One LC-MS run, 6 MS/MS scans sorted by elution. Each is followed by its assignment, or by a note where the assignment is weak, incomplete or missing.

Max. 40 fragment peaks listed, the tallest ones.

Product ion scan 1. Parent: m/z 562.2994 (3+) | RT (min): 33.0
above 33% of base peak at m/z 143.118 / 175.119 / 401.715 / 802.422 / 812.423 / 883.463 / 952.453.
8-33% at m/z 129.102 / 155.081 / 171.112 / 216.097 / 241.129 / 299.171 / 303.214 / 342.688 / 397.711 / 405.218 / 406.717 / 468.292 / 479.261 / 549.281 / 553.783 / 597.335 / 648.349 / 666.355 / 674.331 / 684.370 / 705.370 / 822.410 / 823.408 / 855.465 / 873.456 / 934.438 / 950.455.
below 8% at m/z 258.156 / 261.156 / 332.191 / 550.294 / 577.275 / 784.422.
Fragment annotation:
129.102	y1-H2O
155.081	int PG
216.097	int SQ
241.129	b2-NH3
258.156	b2
299.171	b5(2+)
303.214	y2
342.688	b6(2+)
397.711	b7-H2O(2+)
401.715	y7(2+)
406.717	b7(2+)
468.292	b4
549.281	y4
597.335	b5
648.349	y5
666.355	b6-H2O
684.370	b6
705.370	y6
802.422	y7
812.423	b7
855.465	a8
873.456	y8
883.463	b8
ID: TRPIESQAPGVMDRK
Conf.: 0.99
Molecular formula: C70H121N23O23S
Theoretical neutral mass: 1683.8726 Da
Mass error: +2.2 ppm
Protein's organism: Bacillus atrophaeus
Likely interfering peptide: AVEGNTAFANK [z=2] - b2 171.112, y2 261.156, y3 332.191, y4 479.261, y5 550.294, y8 822.410

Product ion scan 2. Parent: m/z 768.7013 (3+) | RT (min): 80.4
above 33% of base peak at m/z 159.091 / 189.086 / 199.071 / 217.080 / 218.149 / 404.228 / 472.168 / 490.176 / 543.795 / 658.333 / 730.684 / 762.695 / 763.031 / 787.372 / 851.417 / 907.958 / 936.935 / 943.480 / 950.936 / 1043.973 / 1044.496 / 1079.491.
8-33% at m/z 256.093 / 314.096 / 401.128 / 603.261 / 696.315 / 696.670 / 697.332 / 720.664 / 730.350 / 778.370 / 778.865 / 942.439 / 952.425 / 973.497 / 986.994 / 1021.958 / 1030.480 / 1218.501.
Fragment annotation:
159.091	imm W
189.086	a2
199.071	b2-H2O
217.080	b2
218.149	y2
314.096	b3-H2O
401.128	b4-H2O
404.228	y3
472.168	b5-H2O
490.176	b5
543.795	y8(2+)
603.261	b6
658.333	y16(3+)
696.670	y17(3+)
762.695	precursor-H2O(3+)
763.031	precursor-NH3(3+)
778.370	y12-H2O(2+)
778.865	y12-NH3(2+)
787.372	y12(2+)
851.417	y13(2+)
907.958	y14(2+)
943.480	y15(2+)
950.936	b16(2+)
973.497	y7
986.994	y16(2+)
1043.973	b17(2+)
1044.496	y17(2+)
1079.491	b18(2+)
1218.501	b11
ID: DTDSALKENEDIFREHWAK
Conf.: 0.99
Molecular formula: C100H150N28O35
Theoretical neutral mass: 2303.0818 Da
Mass error: +0.1 ppm
Protein's organism: Bacillus atrophaeus

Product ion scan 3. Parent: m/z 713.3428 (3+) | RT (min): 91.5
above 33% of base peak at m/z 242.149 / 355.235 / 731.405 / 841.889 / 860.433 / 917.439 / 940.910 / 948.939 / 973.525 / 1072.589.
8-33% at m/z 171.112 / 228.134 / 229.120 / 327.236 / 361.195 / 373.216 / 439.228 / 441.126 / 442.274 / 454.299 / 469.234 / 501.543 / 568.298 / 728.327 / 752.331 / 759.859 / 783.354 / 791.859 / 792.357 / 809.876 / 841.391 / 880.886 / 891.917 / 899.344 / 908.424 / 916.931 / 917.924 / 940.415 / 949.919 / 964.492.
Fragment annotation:
242.149	b3
439.228	b5-H2O
759.859	y13-CH4SO(2+)
783.354	y13-NH3(2+)
791.859	y13(2+)
792.357	y13(2+) isotope
841.391	y14(2+)
841.889	y14(2+) isotope
891.917	y15(2+)
899.344	y7
940.415	y16-NH3(2+)
940.910	y16-NH3(2+) isotope
948.939	y16(2+)
ID: AGINTVQELANKTEEDM[Oxidation]MK
Conf.: 0.50
Alternative assignments: AGINTVQELANKTEEDMM[Oxidation]K (prob. 0.40)
Localization is not certain.
Protein's organism: Bacillus atrophaeus

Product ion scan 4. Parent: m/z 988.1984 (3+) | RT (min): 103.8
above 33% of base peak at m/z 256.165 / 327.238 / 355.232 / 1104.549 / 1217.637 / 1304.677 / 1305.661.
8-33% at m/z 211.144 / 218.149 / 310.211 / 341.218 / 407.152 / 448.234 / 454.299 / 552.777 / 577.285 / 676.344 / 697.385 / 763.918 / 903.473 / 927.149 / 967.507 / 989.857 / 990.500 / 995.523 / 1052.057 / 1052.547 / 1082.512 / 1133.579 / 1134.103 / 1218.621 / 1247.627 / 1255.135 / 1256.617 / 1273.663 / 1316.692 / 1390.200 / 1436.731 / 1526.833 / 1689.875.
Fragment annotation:
211.144	int PL
218.149	y2
256.165	b3
310.211	int PLV
327.238	a4
355.232	b4
407.152	int NEY
448.234	y4
454.299	b5
552.777	y10(2+)
577.285	y5
676.344	y6
697.385	b7
763.918	y14(2+)
990.500	y9
995.523	y18(2+)
1052.057	y19(2+)
1104.549	y10
1133.579	y20(2+)
1217.637	y11
1255.135	y22(2+)
1273.663	b12
1304.677	y23(2+)
1316.692	y12
1436.731	b13
1526.833	y14
1689.875	y15
ID: ALAVVNEYLGKDYPLVINGEKVETEAK
Conf.: 0.99
Molecular formula: C134H216N32O43
Theoretical neutral mass: 2961.5699 Da
Mass error: +1.2 ppm
Protein's organism: Bacillus atrophaeus

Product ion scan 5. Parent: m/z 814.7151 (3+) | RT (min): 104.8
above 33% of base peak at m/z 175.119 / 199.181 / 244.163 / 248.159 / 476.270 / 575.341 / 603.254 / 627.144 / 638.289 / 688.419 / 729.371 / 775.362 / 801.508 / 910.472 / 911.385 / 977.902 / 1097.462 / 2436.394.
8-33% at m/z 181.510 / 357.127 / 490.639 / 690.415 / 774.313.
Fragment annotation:
248.159	y2
476.270	y4
575.341	y5
638.289	b6
688.419	y6
801.508	y7
911.385	b9
1097.462	b11
ID: HTGDNLTGDGEGDDEQILVDLTK
Conf.: 0.90
Molecular formula: C100H160N28O43
Theoretical neutral mass: 2441.1194 Da
Mass error: +1.7 ppm
Protein's organism: Bacillus atrophaeus

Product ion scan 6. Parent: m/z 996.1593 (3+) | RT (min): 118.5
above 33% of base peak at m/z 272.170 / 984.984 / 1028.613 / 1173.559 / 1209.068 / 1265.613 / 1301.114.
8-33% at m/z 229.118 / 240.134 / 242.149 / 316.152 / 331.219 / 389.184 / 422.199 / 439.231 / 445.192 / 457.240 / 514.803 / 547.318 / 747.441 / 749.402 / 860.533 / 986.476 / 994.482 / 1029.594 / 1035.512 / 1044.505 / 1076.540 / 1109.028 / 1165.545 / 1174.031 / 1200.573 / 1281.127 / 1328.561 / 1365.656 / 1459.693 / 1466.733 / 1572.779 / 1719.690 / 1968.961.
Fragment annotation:
229.118	int ID
240.134	b3-H2O
242.149	int LQ
331.219	y2
439.231	b5-H2O
457.240	b5
749.402	y6
984.984	y17-H2O(2+)
1035.512	y18-H2O(2+)
1044.505	y18(2+)
1109.028	y19(2+)
1173.559	y20(2+)
1209.068	y21(2+)
1265.613	y22(2+)
1301.114	y23(2+)
1968.961	y17-H2O
ID: GSLQAIAEETETFSVQFGNIDVFGDRR
Conf.: 0.90
Molecular formula: C130H200N36O45
Theoretical neutral mass: 2985.4468 Da
Mass error: +3.1 ppm
Protein's organism: Bacillus atrophaeus

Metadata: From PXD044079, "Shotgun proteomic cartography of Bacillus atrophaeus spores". Source organism: Bacillus atrophaeus ATCC 9372. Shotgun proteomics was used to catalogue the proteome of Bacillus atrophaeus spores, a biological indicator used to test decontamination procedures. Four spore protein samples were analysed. The sample: strain: ATCC 9372; material: spores; extract: SDS-PAGE single band, trypsin digest. The sample was digested using trypsin. Instrument: Q Exactive HF.